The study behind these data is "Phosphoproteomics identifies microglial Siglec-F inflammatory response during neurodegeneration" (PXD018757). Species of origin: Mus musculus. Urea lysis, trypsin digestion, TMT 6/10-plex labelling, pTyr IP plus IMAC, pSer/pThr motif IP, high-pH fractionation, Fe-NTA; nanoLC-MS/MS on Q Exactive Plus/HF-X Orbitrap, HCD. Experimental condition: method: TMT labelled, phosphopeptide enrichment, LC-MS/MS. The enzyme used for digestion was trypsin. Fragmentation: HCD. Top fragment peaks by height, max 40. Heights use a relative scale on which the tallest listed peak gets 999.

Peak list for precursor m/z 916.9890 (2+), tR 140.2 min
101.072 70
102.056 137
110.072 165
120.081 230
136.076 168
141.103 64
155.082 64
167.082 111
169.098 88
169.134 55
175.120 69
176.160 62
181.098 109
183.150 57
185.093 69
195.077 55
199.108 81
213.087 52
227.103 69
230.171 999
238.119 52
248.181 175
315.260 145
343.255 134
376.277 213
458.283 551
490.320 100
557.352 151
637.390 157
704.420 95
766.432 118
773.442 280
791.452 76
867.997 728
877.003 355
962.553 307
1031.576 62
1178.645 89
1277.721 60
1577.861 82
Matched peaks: 102.056: imm(E) | 120.081: imm(F) | 230.171: tag ion | 315.260: a1 | 343.255: b1 | 376.277: y1 | 458.283: b2 | 490.320: y2 | 557.352: b3 | 637.390: y3 | 704.420: b4 | 766.432: y4 | 773.442: b5-H3PO4 | 867.997: parent-H3PO4^2 | 962.553: y6 | 1031.576: y7-H3PO4 | 1178.645: y8-H3PO4 | 1277.721: y9-H3PO4
Top hit: (tmt)-IDVFS(ph)PVEFNK(tmt), probability 99%
Mods: a TMT 6/10/11-plex tag on the N-terminus, phosphorylation on S5 and a TMT 6/10/11-plex tag on K11
Cleavages seen: 9 of 10
Taxon: Mus musculus
Precursor neutral mass: 1831.963 Da
Order not shown by the fragments: P6-V7